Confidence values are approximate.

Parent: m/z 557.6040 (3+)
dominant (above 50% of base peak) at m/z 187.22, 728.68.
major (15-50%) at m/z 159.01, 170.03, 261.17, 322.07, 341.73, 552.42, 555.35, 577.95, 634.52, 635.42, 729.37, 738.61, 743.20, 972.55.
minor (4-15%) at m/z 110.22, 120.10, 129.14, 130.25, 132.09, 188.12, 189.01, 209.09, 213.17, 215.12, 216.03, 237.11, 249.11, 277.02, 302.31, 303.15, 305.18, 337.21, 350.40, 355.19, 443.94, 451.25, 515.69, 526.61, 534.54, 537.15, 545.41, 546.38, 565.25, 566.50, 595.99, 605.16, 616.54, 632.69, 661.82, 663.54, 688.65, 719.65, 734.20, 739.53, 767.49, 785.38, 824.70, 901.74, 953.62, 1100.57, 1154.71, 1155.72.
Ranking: {"WYIVHAYSNFENK": "very strong, 99%"}
Mods: none; Share of listed intensity explained: 24%; Bonds covered: 9 of 12; Neutral mass: 1669.790 Da; Order not shown by the fragments: S8-N9, F10-E11, N12-K13
Explained peaks: H immonium 110.22; F immonium 120.10; y1-H2O 129.14; y2 261.17; b5²⁺ or b2 350.40; y7²⁺ 451.25; y4 537.15; y9²⁺ 555.35; y10-H2O²⁺ 595.99; y10²⁺ 605.16; y11²⁺ 661.82; y6 738.61; y6 M+1 739.53; y12²⁺ 743.20; y7 901.74; y8 972.55

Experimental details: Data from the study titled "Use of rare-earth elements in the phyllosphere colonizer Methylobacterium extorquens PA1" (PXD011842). The origin of the sample is Methylorubrum extorquens PA1. Experimental condition: strain: PA1; material: bacterial cells. Digested with trypsin. Instrument: Orbitrap Fusion; fragmentation: HCD. Fragment masses are of low resolution, good to about 0.5 m/z.